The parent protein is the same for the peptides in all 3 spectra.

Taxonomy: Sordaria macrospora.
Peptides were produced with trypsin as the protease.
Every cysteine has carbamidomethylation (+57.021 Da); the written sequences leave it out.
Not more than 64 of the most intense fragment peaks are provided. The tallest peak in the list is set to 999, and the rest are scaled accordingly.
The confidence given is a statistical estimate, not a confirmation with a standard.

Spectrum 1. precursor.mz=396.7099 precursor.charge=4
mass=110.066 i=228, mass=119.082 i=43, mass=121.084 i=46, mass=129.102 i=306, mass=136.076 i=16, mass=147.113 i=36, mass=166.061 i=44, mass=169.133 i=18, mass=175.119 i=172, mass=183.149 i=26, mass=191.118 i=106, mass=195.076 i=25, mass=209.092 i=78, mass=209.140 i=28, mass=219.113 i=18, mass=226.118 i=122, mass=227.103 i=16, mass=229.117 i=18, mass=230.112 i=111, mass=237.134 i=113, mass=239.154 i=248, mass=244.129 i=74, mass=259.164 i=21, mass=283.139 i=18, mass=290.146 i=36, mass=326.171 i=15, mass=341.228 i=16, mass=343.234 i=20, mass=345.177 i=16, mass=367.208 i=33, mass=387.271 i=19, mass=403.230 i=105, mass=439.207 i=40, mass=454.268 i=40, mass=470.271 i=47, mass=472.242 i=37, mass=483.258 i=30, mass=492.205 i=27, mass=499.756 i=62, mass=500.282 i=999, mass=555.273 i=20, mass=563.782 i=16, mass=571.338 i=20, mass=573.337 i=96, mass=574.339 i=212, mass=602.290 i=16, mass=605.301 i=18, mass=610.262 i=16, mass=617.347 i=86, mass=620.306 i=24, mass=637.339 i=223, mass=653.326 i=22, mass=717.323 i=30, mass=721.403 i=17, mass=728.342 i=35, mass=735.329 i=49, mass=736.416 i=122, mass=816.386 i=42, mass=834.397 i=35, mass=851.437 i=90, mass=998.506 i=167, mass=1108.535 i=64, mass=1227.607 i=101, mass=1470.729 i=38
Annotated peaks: {"y1": 175.119, "internal-VH-CO": 209.140, "b2": 229.117, "internal-TQ": 230.112, "internal-VH": 237.134, "internal-DK": 244.129, "y2": 290.146, "internal-PLD": 326.171, "internal-DKT": 345.177, "y3": 403.230, "y4-NH3": 483.258, "internal-TQFD": 492.205, "y8++": 499.756, "y4": 500.282, "y9-NH3++": 555.273, "y9++": 563.782, "y10-H2O++": 605.301, "y5": 637.339, "y6": 736.416, "y7": 851.437, "y8": 998.506, "y10": 1227.607, "y12": 1470.729}
Assignment: IDKTQFDVHPLDR
Confidence in the match: almost certain
Other candidates: n/a

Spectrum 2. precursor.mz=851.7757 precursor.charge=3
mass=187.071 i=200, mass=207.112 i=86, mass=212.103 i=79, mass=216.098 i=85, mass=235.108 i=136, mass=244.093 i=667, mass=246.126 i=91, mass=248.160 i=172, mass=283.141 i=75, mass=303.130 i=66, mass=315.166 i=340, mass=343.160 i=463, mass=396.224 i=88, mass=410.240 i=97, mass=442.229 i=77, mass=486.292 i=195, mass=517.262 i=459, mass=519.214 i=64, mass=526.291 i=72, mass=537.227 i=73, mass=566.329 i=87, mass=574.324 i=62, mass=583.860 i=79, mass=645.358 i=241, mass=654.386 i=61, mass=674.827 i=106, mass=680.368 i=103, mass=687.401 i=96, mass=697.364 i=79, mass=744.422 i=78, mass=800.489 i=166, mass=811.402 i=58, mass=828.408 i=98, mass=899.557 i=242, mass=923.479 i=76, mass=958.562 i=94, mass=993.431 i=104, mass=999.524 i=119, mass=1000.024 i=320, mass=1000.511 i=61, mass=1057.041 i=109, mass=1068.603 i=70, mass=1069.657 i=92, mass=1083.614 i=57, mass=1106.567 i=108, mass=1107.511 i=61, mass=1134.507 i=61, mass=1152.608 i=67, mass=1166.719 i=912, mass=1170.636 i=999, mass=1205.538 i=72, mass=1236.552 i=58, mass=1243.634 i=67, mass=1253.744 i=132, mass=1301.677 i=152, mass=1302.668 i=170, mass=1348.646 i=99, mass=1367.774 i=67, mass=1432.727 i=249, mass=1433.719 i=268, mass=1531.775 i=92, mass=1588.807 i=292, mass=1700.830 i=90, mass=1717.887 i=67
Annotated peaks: {"b2": 187.071, "internal-NP": 212.103, "a3": 216.098, "b3": 244.093, "y2": 248.160, "internal-NPA": 283.141, "a4": 315.166, "b4": 343.160, "internal-NPAL": 396.224, "internal-VVNP": 410.240, "b5": 442.229, "y5": 517.262, "internal-PDTLV": 526.291, "internal-PALQGV": 566.329, "y6": 645.358, "internal-PDTLVK": 654.386, "y7": 744.422, "y9": 958.562, "y19++": 999.524, "y11": 1170.636, "y12": 1301.677, "y13": 1432.727, "y13 M+1": 1433.719, "y14": 1531.775, "y15": 1588.807}
Assignment: DAGVVNPALQGVMMPDTLVKPGDTK
Confidence in the match: almost certain
Other candidates: n/a
Looks chimeric with: YATNSPGIVLLQEVAK, 2+, precursor 851.97. Ions: b2 235.108, b5 537.227, y5 574.324, y6 687.401, y7 800.489, y8 899.557, y10 1069.657, y11 1166.719, y12 1253.744

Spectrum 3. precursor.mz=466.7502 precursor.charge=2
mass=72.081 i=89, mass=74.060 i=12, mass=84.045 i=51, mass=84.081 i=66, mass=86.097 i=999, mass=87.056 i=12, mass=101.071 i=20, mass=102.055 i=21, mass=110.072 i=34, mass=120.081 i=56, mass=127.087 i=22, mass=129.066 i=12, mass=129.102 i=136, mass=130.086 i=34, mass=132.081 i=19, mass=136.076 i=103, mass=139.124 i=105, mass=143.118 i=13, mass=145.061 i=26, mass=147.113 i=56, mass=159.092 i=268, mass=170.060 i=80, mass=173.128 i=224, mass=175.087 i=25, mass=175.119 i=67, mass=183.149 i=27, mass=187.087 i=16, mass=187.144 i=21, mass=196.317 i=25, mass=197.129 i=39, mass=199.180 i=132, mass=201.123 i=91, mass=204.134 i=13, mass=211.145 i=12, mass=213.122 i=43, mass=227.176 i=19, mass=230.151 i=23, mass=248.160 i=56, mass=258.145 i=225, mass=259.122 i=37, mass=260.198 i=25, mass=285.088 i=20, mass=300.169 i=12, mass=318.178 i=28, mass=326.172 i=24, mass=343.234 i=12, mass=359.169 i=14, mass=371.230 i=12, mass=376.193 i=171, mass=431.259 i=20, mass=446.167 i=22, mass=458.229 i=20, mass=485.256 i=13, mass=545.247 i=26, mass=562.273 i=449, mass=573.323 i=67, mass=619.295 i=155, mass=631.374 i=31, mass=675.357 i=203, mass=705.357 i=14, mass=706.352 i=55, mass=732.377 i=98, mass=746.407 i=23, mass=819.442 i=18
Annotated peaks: {"imm. L/I": 86.097, "imm. N": 87.056, "b2": 145.061, "imm. W": 159.092, "y1": 175.119, "internal-LL-CO": 199.180, "internal-LL": 227.176, "a3": 230.151, "b3": 258.145, "internal-LW": 300.169, "a4": 343.234, "y3-NH3": 359.169, "b4": 371.230, "y3": 376.193, "y4-NH3": 545.247, "y4": 562.273, "y5": 675.357}
Assignment: SGLLWSNR
Confidence in the match: almost certain
Other candidates: n/a
Looks chimeric with: WDSLLNGK, 2+, precursor 466.75. Ions: y1 147.113, y2 204.134, y3 318.178, y4 431.259, y6 631.374, y7 746.407

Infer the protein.
Poly [ADP-ribose] polymerase (SMACR_07943, A0A8S8ZSQ9).

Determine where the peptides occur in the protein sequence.
SGLLWSNR (250-257), IDKTQFDVHPLDR (426-438), DAGVVNPALQGVMMPDTLVKPGDTK (618-642).

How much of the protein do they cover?
7% of the sequence (46 out of 671 residues).